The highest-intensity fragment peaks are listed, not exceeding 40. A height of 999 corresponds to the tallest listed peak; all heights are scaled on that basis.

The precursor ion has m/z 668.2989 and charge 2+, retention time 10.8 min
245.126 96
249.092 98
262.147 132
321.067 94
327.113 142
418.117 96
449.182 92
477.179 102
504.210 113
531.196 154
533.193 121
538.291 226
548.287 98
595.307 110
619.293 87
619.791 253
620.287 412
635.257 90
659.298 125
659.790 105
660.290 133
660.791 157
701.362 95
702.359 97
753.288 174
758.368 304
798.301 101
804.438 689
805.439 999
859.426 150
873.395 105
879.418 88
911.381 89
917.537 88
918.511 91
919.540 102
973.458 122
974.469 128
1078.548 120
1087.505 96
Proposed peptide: (pyro)-QHNNTGYIYSR
Confidence in the match: secure, 99%
Could also be: none found
Mods: cyclisation to pyroglutamate on the N-terminus; Calculated mass: 1334.6004 Da; Precursor mass error: -12.8 ppm; Explained intensity: 37%; Precursor neutral mass: 1334.583 Da
Annotated peaks:
- 245.126: y2-NH3+
- 249.092: b2+
- 262.147: y2+
- 449.182: a4+
- 477.179: b4+
- 538.291: y4+
- 635.257: b6+
- 659.298: precursor-H2O++
- 659.790: precursor-NH3++
- 660.290: precursor-NH3++ 13C
- 660.791: precursor-NH3++ 13C2
- 701.362: y5+
- 758.368: y6+
- 798.301: b7+
- 859.426: y7+
- 911.381: b8+
- 973.458: y8+
- 974.469: y8+ 13C
- 1087.505: y9+

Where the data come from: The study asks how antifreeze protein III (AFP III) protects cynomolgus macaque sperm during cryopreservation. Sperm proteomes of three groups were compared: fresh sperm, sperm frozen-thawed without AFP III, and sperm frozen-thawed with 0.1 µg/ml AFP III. The digest was prepared with trypsin. MS/MS acquired on timsTOF Pro.